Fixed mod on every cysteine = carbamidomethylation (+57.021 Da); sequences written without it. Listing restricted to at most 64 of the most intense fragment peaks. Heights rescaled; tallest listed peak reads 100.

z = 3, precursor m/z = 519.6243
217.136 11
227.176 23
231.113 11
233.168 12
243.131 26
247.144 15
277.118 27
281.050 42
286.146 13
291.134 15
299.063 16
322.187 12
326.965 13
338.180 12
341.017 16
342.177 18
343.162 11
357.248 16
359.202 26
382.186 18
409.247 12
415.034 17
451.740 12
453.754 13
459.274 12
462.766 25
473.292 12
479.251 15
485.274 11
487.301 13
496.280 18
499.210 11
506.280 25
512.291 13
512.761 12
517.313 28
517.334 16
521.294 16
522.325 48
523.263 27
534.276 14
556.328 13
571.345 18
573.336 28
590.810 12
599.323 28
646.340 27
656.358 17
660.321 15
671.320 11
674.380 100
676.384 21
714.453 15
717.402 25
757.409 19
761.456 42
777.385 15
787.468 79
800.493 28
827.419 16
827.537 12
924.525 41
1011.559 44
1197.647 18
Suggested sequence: LFVWSHLTTLPSR
Reliability: 99%
Mass error: -0.0 ppm | Bonds covered: 7 of 12 | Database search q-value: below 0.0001 | Order not shown by the fragments: L1-V3, T9-L10, P11-R13
Annotation:
674.380 → y_6
787.468 → y_7
1011.559 → y_9
924.525 → y_8
573.336 → y_5
599.323 → y_10^2+
359.202 → y_3
462.766 → y_8^2+
506.280 → y_9^2+
342.177 → y_3-NH3
1197.647 → y_10
233.168 → a_2
338.180 → internal SHL
590.810 → y_10-NH3^2+

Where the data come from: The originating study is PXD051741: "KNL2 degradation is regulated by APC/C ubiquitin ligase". Biological source: Arabidopsis thaliana. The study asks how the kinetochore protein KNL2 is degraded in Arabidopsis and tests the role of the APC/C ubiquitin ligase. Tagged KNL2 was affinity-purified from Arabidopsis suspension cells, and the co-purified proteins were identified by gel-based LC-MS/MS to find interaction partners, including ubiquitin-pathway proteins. Experimental condition: extract: IgG bead affinity purification, in-gel tryptic digest. Cleavage enzyme: trypsin. These spectra were measured on maXis.